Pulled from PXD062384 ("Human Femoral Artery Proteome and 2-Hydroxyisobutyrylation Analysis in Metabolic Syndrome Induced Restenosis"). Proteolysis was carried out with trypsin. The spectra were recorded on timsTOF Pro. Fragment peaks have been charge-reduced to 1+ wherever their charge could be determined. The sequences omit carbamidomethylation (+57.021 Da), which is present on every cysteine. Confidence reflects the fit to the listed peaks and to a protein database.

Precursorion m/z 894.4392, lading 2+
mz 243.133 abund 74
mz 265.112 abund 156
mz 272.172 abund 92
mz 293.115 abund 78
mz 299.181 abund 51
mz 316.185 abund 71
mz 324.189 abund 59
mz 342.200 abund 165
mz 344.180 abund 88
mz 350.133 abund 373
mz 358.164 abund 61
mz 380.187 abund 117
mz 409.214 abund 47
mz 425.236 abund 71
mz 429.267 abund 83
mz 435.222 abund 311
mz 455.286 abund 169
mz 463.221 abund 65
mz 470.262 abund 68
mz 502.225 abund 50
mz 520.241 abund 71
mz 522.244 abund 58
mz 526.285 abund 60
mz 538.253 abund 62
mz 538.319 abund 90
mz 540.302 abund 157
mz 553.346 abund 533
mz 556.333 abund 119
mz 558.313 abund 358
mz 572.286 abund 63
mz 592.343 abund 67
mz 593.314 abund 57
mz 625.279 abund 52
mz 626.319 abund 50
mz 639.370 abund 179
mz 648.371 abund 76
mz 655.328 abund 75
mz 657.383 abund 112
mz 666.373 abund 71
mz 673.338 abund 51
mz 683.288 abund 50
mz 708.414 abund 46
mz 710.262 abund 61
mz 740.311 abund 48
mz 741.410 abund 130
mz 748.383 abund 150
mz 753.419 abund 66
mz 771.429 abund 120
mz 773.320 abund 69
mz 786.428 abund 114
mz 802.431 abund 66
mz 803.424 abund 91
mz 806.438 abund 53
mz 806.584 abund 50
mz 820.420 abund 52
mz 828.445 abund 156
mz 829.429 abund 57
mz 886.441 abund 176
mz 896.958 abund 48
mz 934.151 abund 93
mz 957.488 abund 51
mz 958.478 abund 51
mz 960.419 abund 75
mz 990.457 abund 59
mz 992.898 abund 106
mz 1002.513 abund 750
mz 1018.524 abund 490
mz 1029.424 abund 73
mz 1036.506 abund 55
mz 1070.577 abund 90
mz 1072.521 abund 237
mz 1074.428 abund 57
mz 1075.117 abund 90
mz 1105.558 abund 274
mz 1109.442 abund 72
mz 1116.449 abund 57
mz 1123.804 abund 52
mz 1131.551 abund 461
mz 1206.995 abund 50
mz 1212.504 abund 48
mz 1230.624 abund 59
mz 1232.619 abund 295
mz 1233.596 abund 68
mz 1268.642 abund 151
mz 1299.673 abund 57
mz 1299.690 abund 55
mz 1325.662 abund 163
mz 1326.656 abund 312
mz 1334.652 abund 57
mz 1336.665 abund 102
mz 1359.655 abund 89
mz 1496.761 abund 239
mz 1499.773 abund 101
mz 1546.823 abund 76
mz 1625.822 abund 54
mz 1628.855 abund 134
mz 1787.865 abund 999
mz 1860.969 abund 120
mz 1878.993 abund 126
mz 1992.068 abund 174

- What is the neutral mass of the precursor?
  1786.864 Da, calculated as (m/z − 1.00728) × 2.

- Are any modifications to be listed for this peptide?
  No modification to report.

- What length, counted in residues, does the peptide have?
  Residues: 17.

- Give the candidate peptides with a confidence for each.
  {"YEGIGPVDESGMPIAPR": 0.99}

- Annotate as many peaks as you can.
  272.172 -> y2, 553.346 -> y5, 741.410 -> y7, 828.445 -> y8, 957.488 -> y9, 1072.521 -> y10, 1268.642 -> y12, 1325.662 -> y13, 748.383 -> y15++, 293.115 -> b2, 350.133 -> b3, 463.221 -> b4, 520.241 -> b5, 960.419 -> b9, 502.225 -> b5-H2O, 435.222 -> a4, 1787.865 -> parent

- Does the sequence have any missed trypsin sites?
  None.

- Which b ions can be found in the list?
  b2, b3, b4, b5 and b9.